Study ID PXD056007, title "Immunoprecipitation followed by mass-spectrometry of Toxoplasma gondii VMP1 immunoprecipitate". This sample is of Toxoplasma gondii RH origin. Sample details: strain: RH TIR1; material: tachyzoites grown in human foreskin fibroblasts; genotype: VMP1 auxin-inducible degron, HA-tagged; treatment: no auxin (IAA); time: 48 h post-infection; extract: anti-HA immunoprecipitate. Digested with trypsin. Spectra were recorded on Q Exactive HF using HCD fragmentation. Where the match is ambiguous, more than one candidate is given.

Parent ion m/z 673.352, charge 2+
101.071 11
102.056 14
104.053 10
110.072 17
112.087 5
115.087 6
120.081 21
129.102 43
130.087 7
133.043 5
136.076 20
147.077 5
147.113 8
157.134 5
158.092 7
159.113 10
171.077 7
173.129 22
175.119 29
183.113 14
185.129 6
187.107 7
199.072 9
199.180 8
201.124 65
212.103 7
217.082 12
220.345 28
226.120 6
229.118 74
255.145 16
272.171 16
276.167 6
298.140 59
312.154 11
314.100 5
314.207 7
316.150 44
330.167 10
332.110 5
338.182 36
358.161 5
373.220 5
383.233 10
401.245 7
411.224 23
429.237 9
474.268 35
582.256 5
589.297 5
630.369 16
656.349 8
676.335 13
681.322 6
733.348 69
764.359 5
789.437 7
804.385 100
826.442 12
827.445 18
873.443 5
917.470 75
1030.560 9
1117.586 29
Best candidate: VESIIAGSDTTPR (99%)
Mods: none
Explained intensity: 63%
Bonds covered: 10 of 12
Observed mass: 1344.689 Da
Peak assignments: 175.119 is y1, 272.171 is y2, 373.220 is y3, 474.268 is y4, 589.297 is y5, 733.348 is y7, 804.385 is y8, 917.470 is y9, 1030.560 is y10, 1117.586 is y11, 229.118 is b2, 316.150 is b3, 429.237 is b4, 158.092 is y1-NH3, 255.145 is y2-NH3, 298.140 is b3-H2O, 411.224 is b4-H2O, 201.124 is a2, 157.134 is internal IA-CO, 185.129 is internal IA, 199.072 is internal ES-H2O, 217.082 is internal ES, 312.154 is internal ESI-H2O, 314.207 is internal SII, 330.167 is internal ESI, 102.056 is immonium E, 112.087 is immonium R-NH3